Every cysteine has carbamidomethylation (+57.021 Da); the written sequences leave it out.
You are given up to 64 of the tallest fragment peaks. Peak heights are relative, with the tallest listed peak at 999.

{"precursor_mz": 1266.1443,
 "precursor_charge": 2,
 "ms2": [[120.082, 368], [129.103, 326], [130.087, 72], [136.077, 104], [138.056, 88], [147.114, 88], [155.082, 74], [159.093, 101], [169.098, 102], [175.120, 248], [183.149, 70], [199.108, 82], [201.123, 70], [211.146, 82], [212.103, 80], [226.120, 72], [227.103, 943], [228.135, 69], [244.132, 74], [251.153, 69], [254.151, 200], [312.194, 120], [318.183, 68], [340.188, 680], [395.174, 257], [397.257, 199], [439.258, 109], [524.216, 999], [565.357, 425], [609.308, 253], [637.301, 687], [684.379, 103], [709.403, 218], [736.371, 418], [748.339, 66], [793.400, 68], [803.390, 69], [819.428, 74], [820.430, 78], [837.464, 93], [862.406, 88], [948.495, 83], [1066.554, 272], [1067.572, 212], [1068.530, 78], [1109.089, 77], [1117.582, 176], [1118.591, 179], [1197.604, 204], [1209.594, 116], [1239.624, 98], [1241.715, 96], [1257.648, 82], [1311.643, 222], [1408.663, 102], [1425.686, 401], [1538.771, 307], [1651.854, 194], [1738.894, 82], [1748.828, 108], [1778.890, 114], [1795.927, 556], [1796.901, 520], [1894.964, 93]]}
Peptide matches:
1. (-17.03)-QWPELVGSLLNNMTQQGSPAHLK (prob. 0.99)
PTMs: cyclisation to pyroglutamate on the N-terminus
Molecular formula: C112H175N31O34S
Monoisotopic mass: 2530.2638 Da
Matched intensity: 72%
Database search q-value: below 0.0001
Measured neutral mass: 2530.274 Da
Fragment assignments: {"y1-H2O": 129.103, "y1-NH3": 130.087, "y1": 147.114, "immonium W": 159.093, "internal PA": 169.098, "internal PE-CO": 199.108, "internal SL": 201.123, "internal VGS-H2O": 226.120, "internal PE": 227.103, "internal LN": 228.135, "internal VGS": 244.132, "internal HL": 251.153, "internal PEL": 340.188, "b3": 395.174, "y3": 397.257, "internal PELV": 439.258, "b4": 524.216, "a5": 609.308, "b5": 637.301, "y7": 709.403, "b6": 736.371, "b7": 793.400, "y8-NH3": 820.430, "y8": 837.464, "b8-H2O": 862.406, "y9-NH3": 948.495, "y10": 1066.554, "y21-NH3^2": 1109.089, "y21^2": 1117.582, "y11": 1197.604, "precursor-NH3^2": 1257.648, "y12": 1311.643, "y13-NH3": 1408.663, "y13": 1425.686, "y14": 1538.771, "y15": 1651.854, "y16": 1738.894, "y17-NH3": 1778.890, "y17": 1795.927, "y18": 1894.964}

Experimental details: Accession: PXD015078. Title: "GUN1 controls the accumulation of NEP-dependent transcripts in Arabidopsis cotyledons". Organism of origin: Arabidopsis thaliana. Sample conditions: strain: Col-0; genotype: wild type; material: seedlings (cotyledons); treatment: none (no lincomycin); time: 6 days after sowing; extract: soluble protein fraction. Enzyme used for proteolysis: trypsin. The instrument used was Q Exactive.